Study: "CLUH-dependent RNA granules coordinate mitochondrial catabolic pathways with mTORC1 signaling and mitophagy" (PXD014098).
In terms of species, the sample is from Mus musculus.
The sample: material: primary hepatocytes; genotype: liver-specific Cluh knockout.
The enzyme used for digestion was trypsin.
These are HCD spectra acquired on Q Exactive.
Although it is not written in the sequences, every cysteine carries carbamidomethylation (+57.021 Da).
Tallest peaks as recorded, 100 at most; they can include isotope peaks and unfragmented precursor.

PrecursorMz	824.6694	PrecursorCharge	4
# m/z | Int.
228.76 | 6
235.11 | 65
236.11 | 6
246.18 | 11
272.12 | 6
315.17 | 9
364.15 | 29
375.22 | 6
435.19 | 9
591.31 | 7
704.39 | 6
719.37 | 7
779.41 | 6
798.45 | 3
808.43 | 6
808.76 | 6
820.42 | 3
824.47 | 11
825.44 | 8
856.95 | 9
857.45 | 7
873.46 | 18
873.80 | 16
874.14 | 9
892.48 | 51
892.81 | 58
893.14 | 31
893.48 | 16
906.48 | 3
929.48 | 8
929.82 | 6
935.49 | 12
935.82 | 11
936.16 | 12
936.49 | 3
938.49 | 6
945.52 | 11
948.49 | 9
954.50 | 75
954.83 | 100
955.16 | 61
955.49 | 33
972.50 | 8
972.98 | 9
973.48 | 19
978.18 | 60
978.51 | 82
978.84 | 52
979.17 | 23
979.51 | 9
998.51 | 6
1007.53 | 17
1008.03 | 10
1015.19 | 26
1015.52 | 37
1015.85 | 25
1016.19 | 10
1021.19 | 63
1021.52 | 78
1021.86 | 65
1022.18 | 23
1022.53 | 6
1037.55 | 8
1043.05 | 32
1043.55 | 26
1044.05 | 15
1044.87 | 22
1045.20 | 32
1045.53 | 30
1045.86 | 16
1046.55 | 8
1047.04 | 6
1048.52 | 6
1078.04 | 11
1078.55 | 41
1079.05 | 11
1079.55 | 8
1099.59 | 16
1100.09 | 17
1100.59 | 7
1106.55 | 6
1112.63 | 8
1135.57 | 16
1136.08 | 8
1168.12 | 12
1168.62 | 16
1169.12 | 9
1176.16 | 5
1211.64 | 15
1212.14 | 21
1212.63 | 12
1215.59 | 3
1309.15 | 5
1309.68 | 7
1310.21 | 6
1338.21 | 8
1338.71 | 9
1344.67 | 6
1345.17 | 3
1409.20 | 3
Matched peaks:
ion	m/z
y2	246.18
y3	375.22
y5	591.31
y6	704.39
y8	938.49
y9	1037.55
y14++	856.95
y15++	906.48
y17++	1007.53
y18++	1043.05
y19++	1099.59
y20++	1168.12
y21++	1211.64
y23+++	873.46
y24++	1338.21
y24+++	892.48
y25+++	935.49
y26+++	954.50
y27+++	978.18
y28+++	1021.19
y29+++	1044.87
b2	235.11
b3	364.15
b4	435.19
y16-NH3++	948.49
b25-NH3++	1344.67
parent-NH3++++	820.42
internal AEA	272.12
b2 isotope	236.11
y14++ isotope	857.45
y23+++ isotope	873.80
y23+++ 2nd isotope	874.14
y24+++ isotope	892.81
y24+++ 2nd isotope	893.14
y24+++ 3rd isotope	893.48
y25+++ isotope	935.82
y25+++ 2nd isotope	936.16
y25+++ 3rd isotope	936.49
y26+++ isotope	954.83
y26+++ 2nd isotope	955.16
y26+++ 3rd isotope	955.49
y27+++ isotope	978.51
y27+++ 2nd isotope	978.84
y17++ isotope	1008.03
y28+++ isotope	1021.52
y28+++ 2nd isotope	1021.86
y28+++ 3rd isotope	1022.18
y18++ isotope	1043.55
y18++ 2nd isotope	1044.05
y29+++ isotope	1045.20
y29+++ 2nd isotope	1045.53
y19++ isotope	1100.09
y19++ 2nd isotope	1100.59
y20++ isotope	1168.62
y20++ 2nd isotope	1169.12
y21++ isotope	1212.14
y24++ isotope	1338.71
b25-NH3++ isotope	1345.17
Match: YAEAGEGPVSHLATTVLQRYDVSFITDEVK
P(correct): 0.99
Other possibilities: none
Modified residues: none | Chemical formula: C147H227N37O49 | Calculated monoisotopic mass: 3294.6408 Da | Error: +2.3 ppm | Share of listed intensity explained: 76% | Protein's organism: Mus musculus | Neutral mass: 3294.648 Da | Order taken from the database: P8-V9, L17-D21, S23-F24, T26-D27, V29-K30